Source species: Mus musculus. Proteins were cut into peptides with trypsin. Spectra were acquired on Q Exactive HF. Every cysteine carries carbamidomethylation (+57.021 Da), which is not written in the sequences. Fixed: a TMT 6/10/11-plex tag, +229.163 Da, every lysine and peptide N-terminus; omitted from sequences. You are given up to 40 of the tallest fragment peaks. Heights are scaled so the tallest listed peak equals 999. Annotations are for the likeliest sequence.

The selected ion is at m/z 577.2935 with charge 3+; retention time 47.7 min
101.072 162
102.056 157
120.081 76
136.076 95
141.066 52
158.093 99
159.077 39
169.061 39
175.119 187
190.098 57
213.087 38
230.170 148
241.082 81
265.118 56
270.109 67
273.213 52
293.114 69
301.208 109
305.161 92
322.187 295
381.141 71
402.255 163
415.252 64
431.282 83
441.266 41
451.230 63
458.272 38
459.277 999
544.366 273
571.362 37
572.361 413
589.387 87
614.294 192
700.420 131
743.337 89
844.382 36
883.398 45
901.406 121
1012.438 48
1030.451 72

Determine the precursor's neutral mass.
1728.859 Da; that is (m/z − 1.00728) times 3.

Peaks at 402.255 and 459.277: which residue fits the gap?
The residue matching the gap of 57.022 is glycine (G), residue mass 57.021.

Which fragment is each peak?
y1 +R 175.119
y2 +F 322.187
y3 +E 451.230
y4 +Y 614.294
y5 +E 743.337
y6 +T 844.382
y7 +G 901.406
y8 +E 1030.451
b1 +A 301.208
b2 +T 402.255
b3 +G 459.277
b4 +L 572.361
b5 +Q 700.420
y1-NH3 158.093
y2-NH3 305.161
y7-H2O 883.398
y8-H2O 1012.438
b3-H2O 441.266
a1 273.213
a3 431.282
a4 544.366
internal TG-H2O 141.066
internal TG 159.077
internal EY-CO 265.118
internal EY 293.114
imm. Q 101.072
imm. E 102.056
imm. F 120.081
imm. Y 136.076
tag ion 230.170

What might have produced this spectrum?
ATGLQEGTEYEFR, 99%

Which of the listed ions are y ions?
y1, y2, y3, y4, y5, y6, y7 and y8.

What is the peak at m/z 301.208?
That peak, m/z 301.208, is b1: the first residue (A), charge 1+.

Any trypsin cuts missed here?
Missed cleavages: none.

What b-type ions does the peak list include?
b1, b2, b3, b4 and b5.